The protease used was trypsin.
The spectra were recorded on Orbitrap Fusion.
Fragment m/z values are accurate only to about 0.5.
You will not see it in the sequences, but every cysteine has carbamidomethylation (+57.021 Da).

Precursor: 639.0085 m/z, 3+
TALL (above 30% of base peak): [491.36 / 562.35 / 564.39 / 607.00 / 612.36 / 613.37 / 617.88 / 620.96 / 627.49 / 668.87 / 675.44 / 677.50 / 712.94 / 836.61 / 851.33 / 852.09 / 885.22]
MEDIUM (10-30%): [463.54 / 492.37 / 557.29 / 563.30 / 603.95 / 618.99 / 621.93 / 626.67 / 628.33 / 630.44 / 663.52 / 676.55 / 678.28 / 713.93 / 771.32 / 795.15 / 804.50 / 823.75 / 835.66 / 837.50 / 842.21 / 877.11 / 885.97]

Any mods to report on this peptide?
Modifications to report: none.

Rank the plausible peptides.
  VNLYHQGLSDLLANMVK: 0.99

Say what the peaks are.
463.54 [b8++], 491.36 [y4], 562.35 [y5], 563.30 [y5 iso1], 564.39 [b10++], 620.96 [b11++], 627.49 [b5], 675.44 [y6], 676.55 [y6 iso1], 677.50 [b12++], 712.94 [b13++], 795.15 [y14++], 835.66 [b15++], 851.33 [y15++], 885.22 [b16++]

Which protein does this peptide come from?
Stage 0 sporulation protein A homolog (PTZ04_02445, A0ABT5UJN0), residues 394 to 410; number of other genes with the same peptide: 1.

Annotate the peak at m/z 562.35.
You are looking at y5 at m/z 562.35, which corresponds to the last 5 residues (ANMVK), charge 1+.